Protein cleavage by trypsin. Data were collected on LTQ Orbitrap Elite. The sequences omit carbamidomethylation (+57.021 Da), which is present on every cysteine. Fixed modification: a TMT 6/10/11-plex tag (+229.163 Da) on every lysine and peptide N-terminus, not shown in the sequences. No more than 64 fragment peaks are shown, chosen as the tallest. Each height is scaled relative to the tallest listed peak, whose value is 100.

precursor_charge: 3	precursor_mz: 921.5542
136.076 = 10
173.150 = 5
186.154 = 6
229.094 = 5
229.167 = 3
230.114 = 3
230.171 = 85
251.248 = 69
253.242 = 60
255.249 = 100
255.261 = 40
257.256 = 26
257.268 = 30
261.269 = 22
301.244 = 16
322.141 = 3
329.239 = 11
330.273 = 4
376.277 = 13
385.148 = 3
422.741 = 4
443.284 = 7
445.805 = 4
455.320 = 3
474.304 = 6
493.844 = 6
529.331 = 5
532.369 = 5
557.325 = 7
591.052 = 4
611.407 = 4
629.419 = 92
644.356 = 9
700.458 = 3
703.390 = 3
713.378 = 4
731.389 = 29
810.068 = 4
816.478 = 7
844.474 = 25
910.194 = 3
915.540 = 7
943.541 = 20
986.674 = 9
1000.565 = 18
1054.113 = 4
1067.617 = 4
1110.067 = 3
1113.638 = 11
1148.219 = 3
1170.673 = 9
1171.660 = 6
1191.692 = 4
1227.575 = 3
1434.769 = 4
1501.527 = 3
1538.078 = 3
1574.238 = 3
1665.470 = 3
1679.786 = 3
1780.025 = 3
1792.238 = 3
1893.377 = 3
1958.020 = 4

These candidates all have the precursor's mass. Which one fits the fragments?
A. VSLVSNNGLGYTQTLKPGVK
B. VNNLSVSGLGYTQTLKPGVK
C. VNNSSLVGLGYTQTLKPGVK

Option C. Count the b and y ions that match: 12 for A, 14 for B and 17 for C.

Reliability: near certain, 99%
Assignments:
y1: 376.277
y3: 532.369
y4: 629.419
y5: 986.674
y5 2+: 493.844
b1: 329.239
b2: 443.284
b3: 557.325
b4: 644.356
b5: 731.389
b6: 844.474
b7: 943.541
b8: 1000.565
b9: 1113.638
b10: 1170.673
b12: 1434.769
b16 2+: 1067.617
y4-H2O: 611.407
b5-H2O: 713.378
a1: 301.244
a3: 529.331
a5: 703.390
a6: 816.478
p-H2O 3+: 915.540
internal GYT: 322.141
internal QTLK: 700.458
immonium Y: 136.076
cleaved tag: 230.171